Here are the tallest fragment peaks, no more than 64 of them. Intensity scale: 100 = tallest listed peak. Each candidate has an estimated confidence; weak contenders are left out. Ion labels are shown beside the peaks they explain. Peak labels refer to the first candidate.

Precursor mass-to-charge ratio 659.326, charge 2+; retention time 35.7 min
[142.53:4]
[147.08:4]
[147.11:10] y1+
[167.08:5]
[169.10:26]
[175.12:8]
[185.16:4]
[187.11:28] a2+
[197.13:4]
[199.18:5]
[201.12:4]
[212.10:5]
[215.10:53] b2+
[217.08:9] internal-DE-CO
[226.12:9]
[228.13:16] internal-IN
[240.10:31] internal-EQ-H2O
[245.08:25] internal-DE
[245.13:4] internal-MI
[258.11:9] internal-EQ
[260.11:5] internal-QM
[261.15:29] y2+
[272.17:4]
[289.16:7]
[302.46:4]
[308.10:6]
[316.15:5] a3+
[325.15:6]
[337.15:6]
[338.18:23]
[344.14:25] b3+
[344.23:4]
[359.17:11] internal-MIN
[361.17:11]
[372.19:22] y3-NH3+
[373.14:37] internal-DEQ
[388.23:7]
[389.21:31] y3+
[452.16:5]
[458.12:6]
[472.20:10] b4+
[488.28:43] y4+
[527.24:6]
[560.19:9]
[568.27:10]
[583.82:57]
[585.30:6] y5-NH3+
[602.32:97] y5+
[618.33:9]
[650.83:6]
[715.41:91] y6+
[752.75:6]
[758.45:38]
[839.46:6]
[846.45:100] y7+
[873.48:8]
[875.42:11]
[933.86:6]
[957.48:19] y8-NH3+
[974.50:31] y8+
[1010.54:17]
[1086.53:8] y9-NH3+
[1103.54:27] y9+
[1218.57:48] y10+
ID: VDEQMINVQNK
Match confidence: 50%
Other candidates: VDEQMLNVQNK (50%)
The I/L forms fit the peaks equally well.
Measured neutral mass: 1316.637 Da

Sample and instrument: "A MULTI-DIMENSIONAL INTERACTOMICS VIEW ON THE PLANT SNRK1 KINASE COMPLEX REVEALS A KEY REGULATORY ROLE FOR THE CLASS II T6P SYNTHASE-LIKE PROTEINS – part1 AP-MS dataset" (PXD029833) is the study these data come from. Material from Arabidopsis thaliana was analysed. Digestion of the proteins employed trypsin.